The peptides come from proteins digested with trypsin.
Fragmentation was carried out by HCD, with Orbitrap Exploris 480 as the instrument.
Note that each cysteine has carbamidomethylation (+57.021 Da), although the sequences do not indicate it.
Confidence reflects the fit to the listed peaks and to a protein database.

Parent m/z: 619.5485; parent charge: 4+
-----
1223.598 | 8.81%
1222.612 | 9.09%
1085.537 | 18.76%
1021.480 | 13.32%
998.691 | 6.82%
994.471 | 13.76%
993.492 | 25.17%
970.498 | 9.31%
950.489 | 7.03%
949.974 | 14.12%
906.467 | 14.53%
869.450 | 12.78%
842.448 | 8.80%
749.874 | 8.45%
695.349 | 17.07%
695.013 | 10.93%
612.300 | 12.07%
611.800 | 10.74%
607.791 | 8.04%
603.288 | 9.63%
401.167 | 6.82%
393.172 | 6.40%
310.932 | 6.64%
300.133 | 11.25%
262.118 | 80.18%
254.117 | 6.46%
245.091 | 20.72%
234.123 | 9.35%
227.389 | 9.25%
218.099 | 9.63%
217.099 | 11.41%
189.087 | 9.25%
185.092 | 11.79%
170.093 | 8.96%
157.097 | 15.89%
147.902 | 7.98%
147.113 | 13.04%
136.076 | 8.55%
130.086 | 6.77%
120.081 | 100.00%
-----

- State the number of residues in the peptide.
  Length: 21 residues.

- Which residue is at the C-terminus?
  K, lysine.

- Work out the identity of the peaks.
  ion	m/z
y1 +K	147.113
y7	869.450
y8 +T	970.498
y9 +D	1085.537
y10 +H	1222.612
y10^2	611.800
y12^2 +YL	749.874
y15^2 +EAI	906.467
y16^2 +S	949.974
y17^2 +S	993.492
y18^3 +P	695.013
b2 +FN	262.118
y1-17	130.086
y10-17^2	603.288
b2-17	245.091
a2	234.123
PS-28 internal	157.097
PS internal	185.092
PSSE internal	401.167
imm F	120.081
imm Y	136.076
y10^2 M+1	612.300
y18^3 M+1	695.349

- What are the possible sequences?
  FNMPSSEAIYLHDTPNHNLFK
Certainty: 0.99

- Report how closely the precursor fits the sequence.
  The deviation from the calculated m/z of 619.5495 is -1.6 ppm.